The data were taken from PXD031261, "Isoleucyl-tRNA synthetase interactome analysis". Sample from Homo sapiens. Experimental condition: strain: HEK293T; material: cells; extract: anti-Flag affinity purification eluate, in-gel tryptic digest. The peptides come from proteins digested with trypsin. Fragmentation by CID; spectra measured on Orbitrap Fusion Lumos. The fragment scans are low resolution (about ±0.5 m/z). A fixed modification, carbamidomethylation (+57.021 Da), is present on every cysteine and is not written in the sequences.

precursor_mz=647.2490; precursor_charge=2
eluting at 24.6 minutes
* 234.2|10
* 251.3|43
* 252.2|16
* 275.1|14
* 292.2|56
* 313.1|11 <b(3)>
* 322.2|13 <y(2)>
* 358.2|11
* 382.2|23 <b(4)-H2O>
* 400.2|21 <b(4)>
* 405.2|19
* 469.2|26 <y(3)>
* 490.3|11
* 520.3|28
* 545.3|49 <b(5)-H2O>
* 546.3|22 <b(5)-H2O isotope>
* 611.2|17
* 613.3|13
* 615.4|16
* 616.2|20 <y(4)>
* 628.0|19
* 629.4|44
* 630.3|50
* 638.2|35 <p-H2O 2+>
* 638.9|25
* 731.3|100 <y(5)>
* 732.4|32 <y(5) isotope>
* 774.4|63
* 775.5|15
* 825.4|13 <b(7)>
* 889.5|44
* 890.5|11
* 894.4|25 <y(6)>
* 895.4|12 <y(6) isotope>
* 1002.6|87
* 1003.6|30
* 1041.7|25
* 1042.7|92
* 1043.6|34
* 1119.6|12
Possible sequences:
1. [Gln->pyro-Glu]-QSNSYDM[Oxidation]FM[Oxidation]R (confident, 99%)
PTMs: cyclisation to pyroglutamate on the N-terminus, oxidation on M7 and oxidation on M9 | Error: +2.5 ppm | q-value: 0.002 | Protein: Aspartate--tRNA ligase, cytoplasmic (DARS1, P14868)